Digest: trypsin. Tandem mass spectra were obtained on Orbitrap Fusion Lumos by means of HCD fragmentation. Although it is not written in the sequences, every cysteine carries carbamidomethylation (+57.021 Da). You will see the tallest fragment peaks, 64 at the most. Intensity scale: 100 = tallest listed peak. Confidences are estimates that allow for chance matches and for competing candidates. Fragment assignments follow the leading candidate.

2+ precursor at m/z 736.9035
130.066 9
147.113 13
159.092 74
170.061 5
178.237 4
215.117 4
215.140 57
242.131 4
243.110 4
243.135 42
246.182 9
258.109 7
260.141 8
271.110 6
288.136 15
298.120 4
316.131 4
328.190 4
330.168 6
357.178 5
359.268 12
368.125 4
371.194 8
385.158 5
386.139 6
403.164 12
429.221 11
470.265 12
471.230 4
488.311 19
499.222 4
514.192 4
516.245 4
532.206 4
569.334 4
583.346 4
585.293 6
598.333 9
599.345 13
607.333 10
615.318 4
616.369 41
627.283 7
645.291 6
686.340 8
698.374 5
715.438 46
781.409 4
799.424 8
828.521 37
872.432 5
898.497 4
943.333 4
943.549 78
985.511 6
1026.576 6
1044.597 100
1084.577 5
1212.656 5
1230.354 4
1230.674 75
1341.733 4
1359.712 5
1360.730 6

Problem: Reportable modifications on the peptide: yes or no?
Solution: No, nothing to report.

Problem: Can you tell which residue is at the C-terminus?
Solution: Lysine, written K.

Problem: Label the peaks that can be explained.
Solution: y1 +K 147.113; y2 +V 246.182; y3 +L 359.268; y4 +E 488.311; y5 +Q 616.369; y6 +V 715.438; y7 +L 828.521; y8 +D 943.549; y9 +T 1044.597; y10 +W 1230.674; y11 +E 1359.712; b2 +LE 243.135; b5 +WTD 645.291; b8 +LVQ 985.511; y5-NH3 599.345; y9-H2O 1026.576; y10-H2O 1212.656; y10-NH3²⁺ 607.333; b5-H2O 627.283; a2 215.140; internal-QE 258.109; internal-WT-CO 260.141; internal-WT 288.136; internal-EW-H2O 298.120; internal-EW 316.131; internal-DLV 328.190; internal-TDL 330.168; internal-VQE 357.178; internal-QEL 371.194; internal-WTD 403.164; internal-LVQE 470.265; internal-WTDL 516.245; internal-EWTD 532.206; imm(W) 159.092

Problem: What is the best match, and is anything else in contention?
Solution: LEWTDLVQELVK [near certain]

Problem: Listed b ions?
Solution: b2, b5 and b8.

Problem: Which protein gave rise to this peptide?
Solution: ATP-dependent 6-phosphofructokinase 1 (pfk-1.1, Q9TZL8), residues 160 to 171.